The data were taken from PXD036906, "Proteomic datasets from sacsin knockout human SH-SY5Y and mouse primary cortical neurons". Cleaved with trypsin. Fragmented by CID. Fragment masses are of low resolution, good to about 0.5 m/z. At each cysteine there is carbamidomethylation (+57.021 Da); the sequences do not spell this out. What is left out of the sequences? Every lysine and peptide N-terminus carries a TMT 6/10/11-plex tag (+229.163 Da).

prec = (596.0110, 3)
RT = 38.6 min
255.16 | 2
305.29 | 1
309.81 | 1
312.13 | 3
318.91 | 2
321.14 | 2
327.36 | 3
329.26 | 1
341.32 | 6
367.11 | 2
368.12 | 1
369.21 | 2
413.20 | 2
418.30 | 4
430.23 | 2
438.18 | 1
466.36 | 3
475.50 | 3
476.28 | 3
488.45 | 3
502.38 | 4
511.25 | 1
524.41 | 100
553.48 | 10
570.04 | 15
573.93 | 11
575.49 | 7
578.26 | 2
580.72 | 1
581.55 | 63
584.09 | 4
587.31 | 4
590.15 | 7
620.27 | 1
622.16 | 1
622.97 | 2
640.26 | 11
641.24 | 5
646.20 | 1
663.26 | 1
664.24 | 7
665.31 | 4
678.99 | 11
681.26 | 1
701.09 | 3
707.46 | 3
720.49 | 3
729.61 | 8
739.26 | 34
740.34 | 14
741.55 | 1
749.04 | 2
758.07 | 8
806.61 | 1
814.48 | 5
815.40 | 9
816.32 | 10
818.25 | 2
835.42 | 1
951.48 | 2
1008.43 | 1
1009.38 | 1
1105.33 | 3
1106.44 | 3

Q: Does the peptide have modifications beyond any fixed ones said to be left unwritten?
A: None to report.

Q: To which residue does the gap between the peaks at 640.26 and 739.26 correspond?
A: Gap of 99.00 observed, consistent with residue mass 99.07 for valine (V).

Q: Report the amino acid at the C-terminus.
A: R (arginine).

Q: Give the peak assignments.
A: 640.26 y6 | 739.26 y7 | 951.48 y9 | 553.48 y11^2+ | 701.09 y14^2+ | 341.32 b4^2+ | 418.30 b6^2+ | 524.41 b8^2+ | 573.93 b9^2+ | 678.99 b11^2+ | 729.61 b12^2+ | 758.07 b13^2+ | 312.13 y3-17 | 466.36 b2-17 | 720.49 b12-18^2+ | 749.04 b13-18^2+ | 590.15 precursor-18^3+ | 641.24 y6 isotope | 740.34 y7 isotope

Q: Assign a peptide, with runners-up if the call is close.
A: RPPTPGPDVPITGPR [99%]

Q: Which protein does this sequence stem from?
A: Proline rich 36 (Prr36, E9PV26), residues 829 to 843.

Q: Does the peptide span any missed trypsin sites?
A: It has none.

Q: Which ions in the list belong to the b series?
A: b4, b6, b8, b9, b11, b12 and b13.